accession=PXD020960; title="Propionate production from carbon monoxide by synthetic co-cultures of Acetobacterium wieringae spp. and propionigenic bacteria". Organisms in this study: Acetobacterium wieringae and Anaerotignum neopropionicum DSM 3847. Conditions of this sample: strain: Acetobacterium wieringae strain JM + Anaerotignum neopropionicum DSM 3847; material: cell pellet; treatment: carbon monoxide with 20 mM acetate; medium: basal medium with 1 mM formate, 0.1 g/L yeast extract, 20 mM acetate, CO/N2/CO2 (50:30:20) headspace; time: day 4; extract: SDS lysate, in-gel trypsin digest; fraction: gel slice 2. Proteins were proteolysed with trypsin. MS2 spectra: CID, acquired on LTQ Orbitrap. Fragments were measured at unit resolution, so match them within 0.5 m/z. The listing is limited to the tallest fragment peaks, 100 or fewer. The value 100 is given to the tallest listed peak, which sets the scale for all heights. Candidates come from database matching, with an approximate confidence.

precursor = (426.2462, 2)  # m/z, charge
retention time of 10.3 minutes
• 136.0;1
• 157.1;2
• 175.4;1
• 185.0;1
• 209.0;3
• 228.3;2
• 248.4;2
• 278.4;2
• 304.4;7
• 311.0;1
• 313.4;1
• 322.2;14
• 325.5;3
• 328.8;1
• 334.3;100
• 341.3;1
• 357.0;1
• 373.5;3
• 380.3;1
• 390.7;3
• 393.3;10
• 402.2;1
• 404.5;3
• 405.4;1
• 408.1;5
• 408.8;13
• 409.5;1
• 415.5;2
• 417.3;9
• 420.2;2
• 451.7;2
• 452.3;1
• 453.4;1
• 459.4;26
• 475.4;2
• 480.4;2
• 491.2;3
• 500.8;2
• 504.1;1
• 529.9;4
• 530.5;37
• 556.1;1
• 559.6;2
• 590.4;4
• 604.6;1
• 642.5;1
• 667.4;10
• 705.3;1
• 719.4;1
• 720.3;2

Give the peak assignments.
mz,ion
459.4,y4
530.5,y5 +A
667.4,y6 +H
334.3,y6^2
390.7,y7^2 +I
322.2,b3 +AIH
393.3,b4 +A
304.4,b3-H2O
417.3,p-H2O^2

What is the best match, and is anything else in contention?
1. AIHAGNIR (99%)

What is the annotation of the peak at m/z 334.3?
m/z 334.3 corresponds to y6^2, i.e. the last 6 residues (HAGNIR), charge 2+.

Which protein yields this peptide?
L-methionine gamma-lyase (mdeA_2, A0A136WBI1, Anaerotignum neopropionicum), residues 12 to 19.